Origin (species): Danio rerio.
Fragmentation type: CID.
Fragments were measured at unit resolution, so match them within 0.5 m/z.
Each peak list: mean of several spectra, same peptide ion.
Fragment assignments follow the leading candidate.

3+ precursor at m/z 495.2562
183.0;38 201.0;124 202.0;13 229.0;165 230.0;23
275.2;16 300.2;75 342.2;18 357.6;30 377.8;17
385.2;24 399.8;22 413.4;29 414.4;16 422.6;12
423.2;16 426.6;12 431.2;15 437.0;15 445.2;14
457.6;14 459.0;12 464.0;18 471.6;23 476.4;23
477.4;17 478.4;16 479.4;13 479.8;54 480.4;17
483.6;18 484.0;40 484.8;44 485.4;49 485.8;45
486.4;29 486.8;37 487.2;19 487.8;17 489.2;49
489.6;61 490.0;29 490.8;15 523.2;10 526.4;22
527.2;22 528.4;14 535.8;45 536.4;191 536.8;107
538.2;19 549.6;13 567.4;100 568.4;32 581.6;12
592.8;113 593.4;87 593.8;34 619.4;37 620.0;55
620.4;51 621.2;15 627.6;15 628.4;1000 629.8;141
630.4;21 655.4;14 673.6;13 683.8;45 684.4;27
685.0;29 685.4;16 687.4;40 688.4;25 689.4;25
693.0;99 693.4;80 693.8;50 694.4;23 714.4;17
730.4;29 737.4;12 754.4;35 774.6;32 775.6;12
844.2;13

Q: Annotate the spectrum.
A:
567.4 y5
730.4 y6 +Y
479.8 y8^2 +NN
536.4 y9^2 +I
592.8 y10^2 +I
628.4 y11^2 +A
693.0 y12^2 +E
229.0 b2 +VE
300.2 b3 +A
526.4 b5 +II
754.4 b7 +NN
201.0 a2
568.4 y5 isotope

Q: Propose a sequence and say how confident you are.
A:
1. VEAIINNYPEGHK | 0.99

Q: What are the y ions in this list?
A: y5, y6, y8, y9, y10, y11 and y12.

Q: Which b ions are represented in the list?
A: b2, b3, b5 and b7.

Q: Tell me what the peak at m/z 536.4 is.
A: The ion y9^2 gives the peak at m/z 536.4; it corresponds to the last 9 residues (INNYPEGHK), charge 2+.

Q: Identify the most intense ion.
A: The ion at m/z 628.4 is y11^2, corresponding to the last 11 residues (AIINNYPEGHK), charge 2+.